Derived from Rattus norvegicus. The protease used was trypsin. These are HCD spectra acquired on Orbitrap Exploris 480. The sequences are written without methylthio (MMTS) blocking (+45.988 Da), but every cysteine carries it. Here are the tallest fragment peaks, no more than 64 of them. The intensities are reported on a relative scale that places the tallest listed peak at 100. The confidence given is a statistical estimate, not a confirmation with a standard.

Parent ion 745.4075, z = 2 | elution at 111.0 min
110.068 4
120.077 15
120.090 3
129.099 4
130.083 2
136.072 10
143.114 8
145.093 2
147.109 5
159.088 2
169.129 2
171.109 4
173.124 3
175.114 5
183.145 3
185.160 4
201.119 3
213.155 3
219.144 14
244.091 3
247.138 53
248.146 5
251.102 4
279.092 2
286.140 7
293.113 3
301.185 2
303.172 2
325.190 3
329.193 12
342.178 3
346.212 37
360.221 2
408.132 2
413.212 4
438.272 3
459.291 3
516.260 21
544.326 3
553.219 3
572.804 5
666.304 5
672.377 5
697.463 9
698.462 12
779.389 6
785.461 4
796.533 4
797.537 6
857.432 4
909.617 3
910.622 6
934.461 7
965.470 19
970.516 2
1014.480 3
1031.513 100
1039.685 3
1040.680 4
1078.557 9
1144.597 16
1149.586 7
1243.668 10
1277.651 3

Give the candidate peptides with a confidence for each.
VFVLPCIQQIQR (very high)

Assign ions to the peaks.
- 1031.51: y8
- 346.21: b3
- 516.26: y8^2
- 1144.60: y9
- 1243.67: y10
- 934.46: y7
- 572.80: y9^2
- 672.38: y5
- 785.46: y6
- 544.33: y4
- 1014.48: y8-17
- 459.29: b4
- 303.17: y2
Probable co-eluting peptide: VNQAIWLLCTGAR, charge 2, m/z 745.89; its peaks: b3 342.18, b4 413.21, y5 553.22, y6 666.30, y7 779.39, y8 965.47, y9 1078.56, y10 1149.59, y11 1277.65